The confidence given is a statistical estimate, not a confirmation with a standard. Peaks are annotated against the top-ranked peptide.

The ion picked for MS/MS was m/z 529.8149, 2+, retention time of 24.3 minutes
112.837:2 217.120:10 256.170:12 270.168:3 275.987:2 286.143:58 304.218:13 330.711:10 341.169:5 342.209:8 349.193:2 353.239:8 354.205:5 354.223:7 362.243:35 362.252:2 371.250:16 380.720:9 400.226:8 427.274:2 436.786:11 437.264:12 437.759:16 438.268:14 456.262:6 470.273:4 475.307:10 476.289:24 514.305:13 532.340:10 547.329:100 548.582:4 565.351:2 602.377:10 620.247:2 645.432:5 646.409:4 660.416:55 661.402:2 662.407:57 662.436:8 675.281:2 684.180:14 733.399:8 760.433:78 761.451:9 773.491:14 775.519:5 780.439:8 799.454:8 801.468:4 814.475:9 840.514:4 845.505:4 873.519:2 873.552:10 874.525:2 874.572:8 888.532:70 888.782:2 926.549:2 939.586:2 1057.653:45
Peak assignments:
362.243,y_3 +KSK
476.289,y_5 +GG
547.329,y_6 +A
660.416,y_7 +I
330.711,y_7++
773.491,y_8 +L
888.532,y_9 +D
286.143,b_3 +GID
217.120,y_2-NH3
565.351,b_6-H2O
342.209,int IDL
Peptide matches:
#1 GIDLIAGGKSK, 99%
Modifications: none | Precursor error: +2.0 ppm | Bonds covered: 6 of 10 | Measured neutral mass: 1057.615 Da | Order taken from the database: G1-I2, K9-K11

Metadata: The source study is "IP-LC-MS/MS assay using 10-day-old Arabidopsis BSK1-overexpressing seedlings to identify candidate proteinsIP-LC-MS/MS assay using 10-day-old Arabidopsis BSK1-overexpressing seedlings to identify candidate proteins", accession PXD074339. The sample was obtained from Arabidopsis thaliana. The digesting enzyme was trypsin. Acquisition details: instrument timsTOF Pro, fragmentation CID.